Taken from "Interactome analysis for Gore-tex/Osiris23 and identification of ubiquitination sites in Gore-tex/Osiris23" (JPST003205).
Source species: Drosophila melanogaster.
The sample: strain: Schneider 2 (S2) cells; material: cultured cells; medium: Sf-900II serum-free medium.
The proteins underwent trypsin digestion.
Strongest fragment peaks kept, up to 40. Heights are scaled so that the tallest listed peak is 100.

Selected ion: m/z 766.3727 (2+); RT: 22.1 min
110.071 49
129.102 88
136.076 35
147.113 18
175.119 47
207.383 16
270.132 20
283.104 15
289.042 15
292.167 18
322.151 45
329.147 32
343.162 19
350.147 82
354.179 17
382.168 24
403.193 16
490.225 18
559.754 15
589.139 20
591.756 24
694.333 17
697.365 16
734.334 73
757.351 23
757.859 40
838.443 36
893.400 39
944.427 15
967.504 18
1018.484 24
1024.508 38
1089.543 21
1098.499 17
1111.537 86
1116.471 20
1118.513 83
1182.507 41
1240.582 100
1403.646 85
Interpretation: KYESGEATQYISR
P(correct): 99%
PTMs: none
Molecular formula: C66H102N18O24
Precursor error: -0.4 ppm
Share of listed intensity explained: 34%
Backbone bonds with an ion: 6 of 12
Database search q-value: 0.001
Protein: Pescadillo homolog (CG4364, Q9VL96)
Taxon: Drosophila melanogaster
Neutral mass: 1530.731 Da
Residues whose order the peaks leave open: G5-E6, A7-S12
Explained peaks: y11 (1240.582), y10 (1111.537), y12 (1403.646), y1 (175.119), precursor-NH3(2+) (757.859), y9 (1024.508), y7 (838.443), imm Y (136.076), b2 (292.167)